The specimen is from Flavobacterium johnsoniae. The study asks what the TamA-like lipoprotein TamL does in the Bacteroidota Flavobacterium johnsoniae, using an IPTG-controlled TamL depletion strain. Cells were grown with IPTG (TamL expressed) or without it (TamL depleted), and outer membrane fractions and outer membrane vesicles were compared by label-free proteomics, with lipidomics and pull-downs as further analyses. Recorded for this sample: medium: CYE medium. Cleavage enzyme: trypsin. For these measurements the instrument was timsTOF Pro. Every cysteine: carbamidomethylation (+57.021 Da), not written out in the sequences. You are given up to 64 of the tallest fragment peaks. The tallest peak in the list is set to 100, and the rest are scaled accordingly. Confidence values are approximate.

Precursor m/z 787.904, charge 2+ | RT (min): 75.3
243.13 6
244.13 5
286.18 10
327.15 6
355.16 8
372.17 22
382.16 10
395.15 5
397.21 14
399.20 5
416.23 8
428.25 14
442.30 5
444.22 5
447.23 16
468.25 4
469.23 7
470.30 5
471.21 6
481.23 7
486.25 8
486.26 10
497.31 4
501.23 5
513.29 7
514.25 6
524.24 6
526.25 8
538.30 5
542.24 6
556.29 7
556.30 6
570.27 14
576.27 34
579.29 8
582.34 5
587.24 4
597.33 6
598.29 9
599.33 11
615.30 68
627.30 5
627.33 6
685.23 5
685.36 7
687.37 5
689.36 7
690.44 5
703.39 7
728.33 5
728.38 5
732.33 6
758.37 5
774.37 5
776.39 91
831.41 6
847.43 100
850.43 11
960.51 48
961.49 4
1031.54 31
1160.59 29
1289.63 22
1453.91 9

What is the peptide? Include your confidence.
TALEEALASIENGTR
Estimated probability: 99%
Could also be: none

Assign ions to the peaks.
847.43 is y8, 776.39 is y7, 615.30 is b6, 960.51 is y9, 576.27 is y5, 1031.54 is y10, 1160.59 is y11, 1289.63 is y12, 372.17 is int LEE, 447.23 is y4, 397.21 is b4-18, 286.18 is b3, 526.25 is b5-18, 689.36 is y6, 758.37 is y7-18, 728.38 is b7